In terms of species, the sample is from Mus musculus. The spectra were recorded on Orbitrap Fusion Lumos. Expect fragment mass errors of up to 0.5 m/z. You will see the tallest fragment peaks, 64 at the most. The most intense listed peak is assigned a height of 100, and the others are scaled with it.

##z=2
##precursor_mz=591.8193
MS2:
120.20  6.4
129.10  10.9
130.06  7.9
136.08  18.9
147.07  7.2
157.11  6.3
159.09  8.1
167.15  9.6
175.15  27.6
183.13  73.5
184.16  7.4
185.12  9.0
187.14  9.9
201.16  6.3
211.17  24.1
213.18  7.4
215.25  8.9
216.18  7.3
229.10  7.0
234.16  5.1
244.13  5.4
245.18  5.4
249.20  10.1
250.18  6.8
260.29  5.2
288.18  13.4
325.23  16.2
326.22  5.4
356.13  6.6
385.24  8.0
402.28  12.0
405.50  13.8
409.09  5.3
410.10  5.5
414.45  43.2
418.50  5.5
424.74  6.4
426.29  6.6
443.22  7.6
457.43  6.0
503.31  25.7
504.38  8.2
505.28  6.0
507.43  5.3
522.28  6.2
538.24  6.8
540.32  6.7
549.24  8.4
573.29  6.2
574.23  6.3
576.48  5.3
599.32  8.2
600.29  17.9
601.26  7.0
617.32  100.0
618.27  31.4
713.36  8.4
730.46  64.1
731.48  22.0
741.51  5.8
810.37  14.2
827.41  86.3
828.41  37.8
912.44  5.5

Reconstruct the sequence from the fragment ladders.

With a charge of 2+, the precursor at m/z 591.8193 amounts to 1181.624 Da as a neutral molecule.

From the C-terminus, the y series, with water plus one proton (19.018) as its origin:
y1 175.15: +156.13 = R
y2 288.18: +113.03 = L/I
y3 402.28: +114.10 = N
y4 503.31: +101.03 = T
y5 617.32: +114.01 = N
y6 730.46: +113.14 = L/I
y7 827.41: +96.95 = P
Mass difference, last y ion to MH+: 355.22 = an open gap

Reading, N- to C-terminus: <gap 355.22>PLNTNLR (unresolved stretches are given as masses). Any L could be I.

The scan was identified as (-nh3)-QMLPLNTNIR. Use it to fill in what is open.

- (-nh3)-QML: calculated 355.157, observed 355.22
Its calculated mass is 1181.623 Da, and the precursor gives 1181.624.

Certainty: very strong
Ions assigned: 175.15 -> y1 | 288.18 -> y2 | 402.28 -> y3 | 503.31 -> y4 | 617.32 -> y5 | 730.46 -> y6 | 827.41 -> y7 | 414.45 -> y7++ | 356.13 -> b3 | 157.11 -> y1-H2O | 385.24 -> y3-NH3 | 599.32 -> y5-H2O | 600.29 -> y5-NH3 | 713.36 -> y6-NH3 | 810.37 -> y7-NH3 | 549.24 -> b5-NH3 | 504.38 -> y4 isotope | 601.26 -> y5-NH3 isotope | 618.27 -> y5 isotope | 731.48 -> y6 isotope | 828.41 -> y7 isotope